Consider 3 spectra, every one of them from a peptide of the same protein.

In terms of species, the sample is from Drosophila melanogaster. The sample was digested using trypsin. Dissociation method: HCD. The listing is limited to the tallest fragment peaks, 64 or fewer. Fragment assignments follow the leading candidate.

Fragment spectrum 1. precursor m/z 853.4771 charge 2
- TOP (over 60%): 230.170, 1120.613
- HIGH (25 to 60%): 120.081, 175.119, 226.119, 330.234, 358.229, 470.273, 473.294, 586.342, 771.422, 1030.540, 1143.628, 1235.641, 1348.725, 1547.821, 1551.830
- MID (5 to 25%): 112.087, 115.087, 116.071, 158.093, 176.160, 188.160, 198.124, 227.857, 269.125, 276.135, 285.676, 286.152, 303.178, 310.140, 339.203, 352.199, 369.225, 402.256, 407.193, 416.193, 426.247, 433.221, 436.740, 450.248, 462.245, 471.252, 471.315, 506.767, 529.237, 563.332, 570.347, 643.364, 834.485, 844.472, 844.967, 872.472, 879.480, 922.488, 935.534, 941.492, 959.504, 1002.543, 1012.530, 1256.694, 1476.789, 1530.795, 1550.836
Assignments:
m/z 175.119: y1
m/z 303.178: y2
m/z 450.248: y3
m/z 563.332: y4
m/z 834.485: y7
m/z 935.534: y8
m/z 1120.613: y10
m/z 1235.641: y11
m/z 1348.725: y12
m/z 358.229: b1
m/z 471.315: b2
m/z 586.342: b3
m/z 643.364: b4
m/z 771.422: b5
m/z 872.472: b6
m/z 959.504: b7
m/z 1030.540: b8
m/z 1143.628: b9
m/z 158.093: y1-17
m/z 286.152: y2-17
m/z 433.221: y3-17
m/z 941.492: b7-18
m/z 1012.530: b8-18
m/z 330.234: a1
m/z 1002.543: a8
m/z 844.472: p-18^2
m/z 844.967: p-17^2
m/z 276.135: int(FQ)
m/z 112.087: imm(R-17)
m/z 120.081: imm(F)
m/z 230.170: whole tag
Top candidate: [TMT6plex]-QLDGQTSALLFQR (secure, 99%)

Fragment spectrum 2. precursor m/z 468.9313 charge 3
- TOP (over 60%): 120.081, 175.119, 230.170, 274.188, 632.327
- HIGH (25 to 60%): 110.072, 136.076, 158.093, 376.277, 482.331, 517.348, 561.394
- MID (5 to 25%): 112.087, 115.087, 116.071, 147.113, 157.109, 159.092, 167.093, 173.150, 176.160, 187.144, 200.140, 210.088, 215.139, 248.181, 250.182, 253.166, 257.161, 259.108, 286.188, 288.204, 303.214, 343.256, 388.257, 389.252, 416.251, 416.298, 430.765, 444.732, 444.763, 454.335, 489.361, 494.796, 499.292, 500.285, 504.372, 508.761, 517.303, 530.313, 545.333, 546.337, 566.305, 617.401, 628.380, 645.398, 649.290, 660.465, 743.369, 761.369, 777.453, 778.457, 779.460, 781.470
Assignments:
m/z 175.119: y1
m/z 274.188: y2
m/z 743.369: y6
m/z 343.256: b1
m/z 250.182: b2^2
m/z 444.763: b5^2
m/z 566.305: b7^2
m/z 157.109: y1-18
m/z 158.093: y1-17
m/z 257.161: y2-17
m/z 482.331: b2-17
m/z 645.398: b3-17
m/z 112.087: imm(R-17)
m/z 136.076: imm(Y)
m/z 230.170: whole tag
Top candidate: [TMT6plex]-LRYPEQDVR (secure, 99%)

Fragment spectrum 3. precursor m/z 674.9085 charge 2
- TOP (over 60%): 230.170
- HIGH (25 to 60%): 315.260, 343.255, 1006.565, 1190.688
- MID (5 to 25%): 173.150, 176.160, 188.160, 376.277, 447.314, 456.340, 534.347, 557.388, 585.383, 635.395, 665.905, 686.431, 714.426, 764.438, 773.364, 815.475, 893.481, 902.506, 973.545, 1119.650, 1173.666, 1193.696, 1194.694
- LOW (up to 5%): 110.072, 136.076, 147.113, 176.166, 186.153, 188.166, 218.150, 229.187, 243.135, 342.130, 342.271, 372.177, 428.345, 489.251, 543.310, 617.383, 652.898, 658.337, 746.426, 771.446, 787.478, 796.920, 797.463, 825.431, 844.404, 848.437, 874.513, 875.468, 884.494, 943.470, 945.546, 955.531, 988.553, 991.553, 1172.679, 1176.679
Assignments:
m/z 376.277: y1
m/z 447.314: y2
m/z 534.347: y3
m/z 635.395: y4
m/z 764.438: y5
m/z 893.481: y6
m/z 1006.565: y7
m/z 343.255: b1
m/z 456.340: b2
m/z 585.383: b3
m/z 714.426: b4
m/z 815.475: b5
m/z 902.506: b6
m/z 973.545: b7
m/z 617.383: y4-18
m/z 746.426: y5-18
m/z 875.468: y6-18
m/z 988.553: y7-18
m/z 797.463: b5-18
m/z 884.494: b6-18
m/z 955.531: b7-18
m/z 315.260: a1
m/z 428.345: a2
m/z 557.388: a3
m/z 686.431: a4
m/z 787.478: a5
m/z 874.513: a6
m/z 945.546: a7
m/z 665.905: p-18^2
m/z 243.135: int(LE)
m/z 372.177: int(LEE)
m/z 230.170: whole tag
Top candidate: [TMT6plex]-ILEETSAK[TMT6plex] (secure, 99%)

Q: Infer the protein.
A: Methionine--tRNA ligase, mitochondrial (MetRS-m, Q9VFL5).

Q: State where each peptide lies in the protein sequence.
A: LRYPEQDVR (53-61), QLDGQTSALLFQR (537-549), ILEETSAK (550-557).

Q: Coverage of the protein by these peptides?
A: 30 of 582 residues, which is 5%.